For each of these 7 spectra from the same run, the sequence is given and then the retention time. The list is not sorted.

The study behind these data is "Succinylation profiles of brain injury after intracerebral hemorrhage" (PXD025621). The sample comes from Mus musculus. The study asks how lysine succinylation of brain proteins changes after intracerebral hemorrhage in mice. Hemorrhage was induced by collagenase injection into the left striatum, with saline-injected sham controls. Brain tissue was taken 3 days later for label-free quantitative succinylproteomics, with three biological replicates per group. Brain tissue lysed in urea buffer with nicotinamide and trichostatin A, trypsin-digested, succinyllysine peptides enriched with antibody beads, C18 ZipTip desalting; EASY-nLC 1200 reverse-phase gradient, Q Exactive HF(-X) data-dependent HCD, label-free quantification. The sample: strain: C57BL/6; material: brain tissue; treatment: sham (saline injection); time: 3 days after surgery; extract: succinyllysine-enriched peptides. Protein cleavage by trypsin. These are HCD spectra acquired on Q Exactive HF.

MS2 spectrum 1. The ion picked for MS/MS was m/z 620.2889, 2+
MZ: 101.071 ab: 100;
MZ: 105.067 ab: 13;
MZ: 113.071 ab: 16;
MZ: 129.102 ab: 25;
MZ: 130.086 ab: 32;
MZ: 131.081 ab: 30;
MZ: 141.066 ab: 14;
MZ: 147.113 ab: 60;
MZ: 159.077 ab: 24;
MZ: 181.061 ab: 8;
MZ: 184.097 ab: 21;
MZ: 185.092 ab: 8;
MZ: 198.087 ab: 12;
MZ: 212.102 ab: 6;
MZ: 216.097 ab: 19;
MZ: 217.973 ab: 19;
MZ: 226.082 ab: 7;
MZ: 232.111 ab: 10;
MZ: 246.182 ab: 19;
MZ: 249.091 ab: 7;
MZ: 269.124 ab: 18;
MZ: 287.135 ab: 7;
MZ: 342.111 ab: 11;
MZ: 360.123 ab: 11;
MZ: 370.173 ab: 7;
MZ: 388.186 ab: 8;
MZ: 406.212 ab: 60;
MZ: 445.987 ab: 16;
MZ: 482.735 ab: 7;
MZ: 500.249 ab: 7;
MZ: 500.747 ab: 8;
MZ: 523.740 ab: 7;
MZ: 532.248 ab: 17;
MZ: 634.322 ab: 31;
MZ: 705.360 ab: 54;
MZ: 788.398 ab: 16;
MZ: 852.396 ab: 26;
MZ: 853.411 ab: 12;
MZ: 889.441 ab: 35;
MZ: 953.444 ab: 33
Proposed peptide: ASQTM(+15.99)AK(+100.02)C(+57.02)VK
Conf.: confident, 99%
Peak identities: 101.071 -> imm Q | 129.102 -> y1-H2O | 130.086 -> y1-NH3 | 131.081 -> a2 | 141.066 -> b2-H2O | 147.113 -> y1 | 159.077 -> b2 | 198.087 -> int SQ-H2O | 216.097 -> int SQ | 246.182 -> y2 | 249.091 -> int TM(+15.99) | 269.124 -> b3-H2O | 287.135 -> b3 | 370.173 -> b4-H2O | 388.186 -> b4 | 406.212 -> y3 | 532.248 -> y8-H2O++ | 634.322 -> y4 | 705.360 -> y5 | 788.398 -> y6-CH4SO | 852.396 -> y6 | 889.441 -> y7-CH4SO | 953.444 -> y7
RT: 4.9 min

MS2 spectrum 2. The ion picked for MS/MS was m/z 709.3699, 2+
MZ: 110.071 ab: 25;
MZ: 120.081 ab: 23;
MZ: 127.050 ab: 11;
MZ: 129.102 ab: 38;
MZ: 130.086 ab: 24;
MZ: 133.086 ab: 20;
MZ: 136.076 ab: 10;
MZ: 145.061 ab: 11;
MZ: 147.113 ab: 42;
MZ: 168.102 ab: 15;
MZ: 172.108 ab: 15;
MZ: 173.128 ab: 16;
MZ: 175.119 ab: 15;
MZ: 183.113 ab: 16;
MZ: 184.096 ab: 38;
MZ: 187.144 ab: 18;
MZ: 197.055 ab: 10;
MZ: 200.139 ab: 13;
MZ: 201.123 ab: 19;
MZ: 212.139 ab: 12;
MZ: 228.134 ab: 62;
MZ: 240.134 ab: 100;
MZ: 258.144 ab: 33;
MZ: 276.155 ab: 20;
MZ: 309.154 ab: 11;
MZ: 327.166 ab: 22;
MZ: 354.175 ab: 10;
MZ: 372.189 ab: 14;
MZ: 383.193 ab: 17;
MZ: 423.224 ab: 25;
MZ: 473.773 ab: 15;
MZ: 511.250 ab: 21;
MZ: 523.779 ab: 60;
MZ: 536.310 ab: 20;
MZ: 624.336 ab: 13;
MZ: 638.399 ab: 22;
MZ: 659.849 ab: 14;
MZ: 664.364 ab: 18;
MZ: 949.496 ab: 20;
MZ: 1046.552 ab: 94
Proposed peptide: GSLNPGK(+100.02)QLFEK
Conf.: confident, 99%
Peak identities: 120.081 -> imm F | 127.050 -> b2-H2O | 129.102 -> y1-H2O | 130.086 -> y1-NH3 | 145.061 -> b2 | 147.113 -> y1 | 173.128 -> int SL-CO | 183.113 -> int SL-H2O | 200.139 -> int LN-CO | 201.123 -> int SL | 228.134 -> int LN | 240.134 -> b3-H2O | 258.144 -> b3 | 276.155 -> y2 | 354.175 -> b4-H2O | 372.189 -> b4 | 383.193 -> int PGK(+100.02) | 423.224 -> y3 | 511.250 -> int PGK(+100.02)Q | 523.779 -> y8++ | 536.310 -> y4 | 624.336 -> int PGK(+100.02)QL | 664.364 -> y5 | 949.496 -> y7 | 1046.552 -> y8
RT: 26.6 min

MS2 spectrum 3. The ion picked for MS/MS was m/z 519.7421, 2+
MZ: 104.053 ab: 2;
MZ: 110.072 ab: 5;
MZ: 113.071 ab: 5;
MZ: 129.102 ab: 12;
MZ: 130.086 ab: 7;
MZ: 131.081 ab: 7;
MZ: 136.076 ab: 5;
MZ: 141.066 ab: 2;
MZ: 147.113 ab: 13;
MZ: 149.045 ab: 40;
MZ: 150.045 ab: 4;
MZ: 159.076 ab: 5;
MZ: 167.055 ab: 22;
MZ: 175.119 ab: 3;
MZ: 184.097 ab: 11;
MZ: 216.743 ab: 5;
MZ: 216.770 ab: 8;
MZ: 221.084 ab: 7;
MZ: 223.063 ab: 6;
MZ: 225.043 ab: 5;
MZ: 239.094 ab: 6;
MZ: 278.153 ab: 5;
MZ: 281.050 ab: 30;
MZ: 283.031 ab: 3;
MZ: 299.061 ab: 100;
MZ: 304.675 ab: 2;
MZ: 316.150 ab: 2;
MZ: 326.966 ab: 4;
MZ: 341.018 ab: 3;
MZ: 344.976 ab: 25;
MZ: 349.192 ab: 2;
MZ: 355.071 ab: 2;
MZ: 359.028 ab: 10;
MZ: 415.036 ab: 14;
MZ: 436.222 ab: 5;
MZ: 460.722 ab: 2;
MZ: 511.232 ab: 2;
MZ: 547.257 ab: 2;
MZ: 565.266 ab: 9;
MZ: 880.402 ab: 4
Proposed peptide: GTSK(+100.02)ESAMK
Conf.: confident, 99%
Peak identities: 104.053 -> imm M | 129.102 -> y1-H2O | 130.086 -> y1-NH3 | 131.081 -> a2 | 141.066 -> b2-H2O | 147.113 -> y1 | 159.076 -> b2 | 278.153 -> y2 | 349.192 -> y3 | 436.222 -> y4 | 511.232 -> p-NH3++ | 547.257 -> y5-H2O | 565.266 -> y5 | 880.402 -> y7
RT: 5.0 min

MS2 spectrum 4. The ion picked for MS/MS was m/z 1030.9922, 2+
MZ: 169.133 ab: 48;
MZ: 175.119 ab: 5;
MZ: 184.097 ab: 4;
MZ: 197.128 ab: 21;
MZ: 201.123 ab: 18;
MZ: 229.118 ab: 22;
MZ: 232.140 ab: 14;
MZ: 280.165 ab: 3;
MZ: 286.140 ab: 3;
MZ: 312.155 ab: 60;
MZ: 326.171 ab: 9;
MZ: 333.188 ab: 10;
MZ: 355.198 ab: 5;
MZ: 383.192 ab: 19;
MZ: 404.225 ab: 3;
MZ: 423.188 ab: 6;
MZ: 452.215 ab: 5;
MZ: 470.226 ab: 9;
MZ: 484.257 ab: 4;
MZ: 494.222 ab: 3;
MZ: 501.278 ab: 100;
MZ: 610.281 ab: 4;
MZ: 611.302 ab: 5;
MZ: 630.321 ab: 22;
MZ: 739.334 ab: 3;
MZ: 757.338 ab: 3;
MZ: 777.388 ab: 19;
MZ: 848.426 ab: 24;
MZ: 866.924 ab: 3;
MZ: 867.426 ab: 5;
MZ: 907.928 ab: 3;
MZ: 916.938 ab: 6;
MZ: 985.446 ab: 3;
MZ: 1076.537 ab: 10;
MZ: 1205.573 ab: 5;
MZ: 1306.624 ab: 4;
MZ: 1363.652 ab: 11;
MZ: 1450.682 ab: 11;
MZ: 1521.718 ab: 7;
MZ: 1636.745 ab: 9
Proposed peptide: VEPVDASGTEK(+100.02)AFEPATGR
Conf.: confident, 99%
Peak identities: 169.133 -> int PV-CO | 175.119 -> y1 | 197.128 -> int PV | 201.123 -> a2 | 229.118 -> b2 | 232.140 -> y2 | 286.140 -> int VDA | 312.155 -> int PVD | 326.171 -> b3 | 333.188 -> y3 | 383.192 -> int PVDA | 404.225 -> y4 | 470.226 -> int PVDAS | 501.278 -> y5 | 611.302 -> b6 | 630.321 -> y6 | 777.388 -> y7 | 848.426 -> y8 | 907.928 -> y17-H2O++ | 916.938 -> y17++ | 985.446 -> b10 | 1076.537 -> y9 | 1205.573 -> y10 | 1306.624 -> y11 | 1363.652 -> y12 | 1450.682 -> y13 | 1521.718 -> y14 | 1636.745 -> y15
RT: 23.8 min

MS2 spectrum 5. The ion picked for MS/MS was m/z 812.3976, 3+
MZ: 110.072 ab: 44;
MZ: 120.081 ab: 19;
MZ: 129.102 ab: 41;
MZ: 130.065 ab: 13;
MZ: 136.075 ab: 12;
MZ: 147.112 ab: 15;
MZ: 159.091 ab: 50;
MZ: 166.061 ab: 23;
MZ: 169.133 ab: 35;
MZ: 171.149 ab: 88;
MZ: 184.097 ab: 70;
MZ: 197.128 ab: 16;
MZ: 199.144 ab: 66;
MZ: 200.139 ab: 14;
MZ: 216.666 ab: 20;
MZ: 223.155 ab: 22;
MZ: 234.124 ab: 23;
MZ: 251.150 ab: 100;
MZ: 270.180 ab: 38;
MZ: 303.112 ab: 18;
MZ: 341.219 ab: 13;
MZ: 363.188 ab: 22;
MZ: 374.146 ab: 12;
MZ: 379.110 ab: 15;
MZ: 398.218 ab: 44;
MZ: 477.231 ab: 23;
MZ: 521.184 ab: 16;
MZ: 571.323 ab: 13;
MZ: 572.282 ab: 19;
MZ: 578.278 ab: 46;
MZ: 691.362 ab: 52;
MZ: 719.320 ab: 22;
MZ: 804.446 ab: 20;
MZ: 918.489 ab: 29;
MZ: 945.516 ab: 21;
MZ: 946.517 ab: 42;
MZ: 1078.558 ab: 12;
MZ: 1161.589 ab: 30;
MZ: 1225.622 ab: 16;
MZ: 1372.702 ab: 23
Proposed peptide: VVAAC(+57.02)AM(+15.99)PVMK(+100.02)GWNILTNSEK
Conf.: fairly confident, 90%
Lower-ranked matches: VVAAC(+57.02)AMPVM(+15.99)K(+100.02)GWNILTNSEK [doubtful, 5%]
Peak identities, taking the likeliest candidate: 129.102 -> y1-H2O | 147.112 -> y1 | 159.091 -> imm W | 169.133 -> int PV-CO | 171.149 -> a2 | 197.128 -> int PV | 199.144 -> b2 | 270.180 -> b3 | 303.112 -> int AAC(+57.02) | 341.219 -> b4 | 363.188 -> y3 | 379.110 -> int C(+57.02)AM(+15.99) | 477.231 -> y4 | 572.282 -> b6 | 578.278 -> y5 | 691.362 -> y6 | 719.320 -> b7 | 804.446 -> y7 | 918.489 -> y8 | 1161.589 -> y10
RT: 39.4 min

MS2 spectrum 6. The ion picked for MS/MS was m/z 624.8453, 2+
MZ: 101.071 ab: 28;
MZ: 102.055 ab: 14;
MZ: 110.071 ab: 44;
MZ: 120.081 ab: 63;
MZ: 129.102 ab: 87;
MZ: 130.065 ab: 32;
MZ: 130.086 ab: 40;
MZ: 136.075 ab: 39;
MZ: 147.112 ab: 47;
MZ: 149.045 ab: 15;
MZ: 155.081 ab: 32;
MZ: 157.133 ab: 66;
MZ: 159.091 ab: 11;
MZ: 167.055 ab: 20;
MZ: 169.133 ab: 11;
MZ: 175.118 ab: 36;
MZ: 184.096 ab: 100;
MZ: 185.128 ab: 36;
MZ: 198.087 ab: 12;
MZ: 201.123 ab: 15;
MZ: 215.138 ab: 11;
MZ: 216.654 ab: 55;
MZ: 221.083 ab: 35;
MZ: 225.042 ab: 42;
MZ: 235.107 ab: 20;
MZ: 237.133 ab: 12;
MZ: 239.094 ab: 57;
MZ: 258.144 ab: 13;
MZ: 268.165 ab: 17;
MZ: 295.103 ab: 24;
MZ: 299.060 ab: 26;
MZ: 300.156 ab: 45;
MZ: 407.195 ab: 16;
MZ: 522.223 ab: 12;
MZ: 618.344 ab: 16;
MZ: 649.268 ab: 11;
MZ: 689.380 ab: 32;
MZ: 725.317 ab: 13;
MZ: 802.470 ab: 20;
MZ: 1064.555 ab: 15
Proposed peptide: ALDFIASK(+100.02)GVK
Conf.: confident, 99%
Peak identities: 120.081 -> imm F | 129.102 -> y1-H2O | 130.086 -> y1-NH3 | 147.112 -> y1 | 157.133 -> a2 | 185.128 -> b2 | 300.156 -> b3 | 618.344 -> y5 | 689.380 -> y6 | 802.470 -> y7 | 1064.555 -> y9
RT: 30.0 min

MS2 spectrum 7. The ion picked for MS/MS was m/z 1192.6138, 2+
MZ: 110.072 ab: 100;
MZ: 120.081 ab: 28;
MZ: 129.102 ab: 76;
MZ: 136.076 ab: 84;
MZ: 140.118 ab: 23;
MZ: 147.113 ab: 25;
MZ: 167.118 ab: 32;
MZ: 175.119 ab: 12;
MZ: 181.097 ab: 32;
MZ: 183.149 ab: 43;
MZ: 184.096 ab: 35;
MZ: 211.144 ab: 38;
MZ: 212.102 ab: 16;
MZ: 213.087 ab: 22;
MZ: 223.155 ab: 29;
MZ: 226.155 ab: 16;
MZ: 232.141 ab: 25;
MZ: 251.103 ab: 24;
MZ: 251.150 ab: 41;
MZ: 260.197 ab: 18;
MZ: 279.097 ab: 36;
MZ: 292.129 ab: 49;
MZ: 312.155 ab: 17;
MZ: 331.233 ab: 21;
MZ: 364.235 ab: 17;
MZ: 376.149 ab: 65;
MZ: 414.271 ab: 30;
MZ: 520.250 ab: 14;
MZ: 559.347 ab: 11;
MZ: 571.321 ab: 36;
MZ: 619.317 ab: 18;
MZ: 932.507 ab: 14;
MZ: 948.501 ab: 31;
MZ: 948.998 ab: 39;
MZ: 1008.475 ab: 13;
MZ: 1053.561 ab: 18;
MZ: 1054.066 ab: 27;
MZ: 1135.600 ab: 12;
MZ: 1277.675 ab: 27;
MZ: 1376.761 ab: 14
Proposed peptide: DYPLPDVAHVTMLSASQK(+100.02)ALK
Conf.: confident, 99%
Peak identities: 110.072 -> imm H | 129.102 -> y1-H2O | 136.076 -> imm Y | 147.113 -> y1 | 183.149 -> int PL-CO | 211.144 -> int PL | 213.087 -> int PD | 251.103 -> a2 | 260.197 -> y2 | 279.097 -> b2 | 312.155 -> int PDV | 331.233 -> y3 | 376.149 -> b3 | 520.250 -> int PDVAH | 559.347 -> y4 | 619.317 -> int PDVAHV | 932.507 -> y8 | 948.501 -> y17++ | 948.998 -> y17++ isotope | 1008.475 -> b9 | 1053.561 -> y19++ | 1054.066 -> y19++ isotope | 1277.675 -> y11
RT: 38.4 min